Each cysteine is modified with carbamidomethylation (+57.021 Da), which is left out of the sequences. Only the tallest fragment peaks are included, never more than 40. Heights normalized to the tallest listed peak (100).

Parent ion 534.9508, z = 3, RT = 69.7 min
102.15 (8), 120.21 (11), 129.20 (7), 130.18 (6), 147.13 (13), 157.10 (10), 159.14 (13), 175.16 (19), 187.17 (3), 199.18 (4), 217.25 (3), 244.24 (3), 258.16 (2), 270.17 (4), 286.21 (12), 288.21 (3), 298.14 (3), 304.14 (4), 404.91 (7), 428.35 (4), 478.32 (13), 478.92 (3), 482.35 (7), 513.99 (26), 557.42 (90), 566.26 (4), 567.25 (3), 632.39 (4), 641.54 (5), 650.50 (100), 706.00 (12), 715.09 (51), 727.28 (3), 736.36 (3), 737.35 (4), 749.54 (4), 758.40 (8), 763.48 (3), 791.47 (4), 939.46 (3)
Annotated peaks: y2 +LR 288.21; y4 +PP 482.35; y7^2 +GIR 404.91; y8^2 +F 478.32; y9^2 +A 513.99; y10^2 +S 557.42; y11^2 +W 650.50; y13^2 +SE 758.40; b3 +SSE 304.14; b3-H2O 286.21; a2 147.13; b2-H2O or y1-H2O 157.10; y1 or b2 175.16; b13-H2O^2 or y12-H2O^2 706.00; y12^2 or b13^2 715.09; imm F 120.21; imm W 159.14
Rank 1: SSEWSAFGIRPPLR
Confidence: firm
Formula: C73H111N21O20; Calculated monoisotopic mass: 1601.8314 Da; Mass error: -0.5 ppm; Share of listed intensity explained: 82%; Bonds covered: 8 of 13; Precursor neutral mass: 1601.831 Da

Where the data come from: This sample is of Salmonella phage SPN3US origin. Experimental condition: material: cells; medium: M9CA medium with glucose. Proteins were proteolysed with trypsin. Measurements were performed with Orbitrap Fusion Lumos as the instrument. MS2 resolution: low (0.5 m/z tolerance).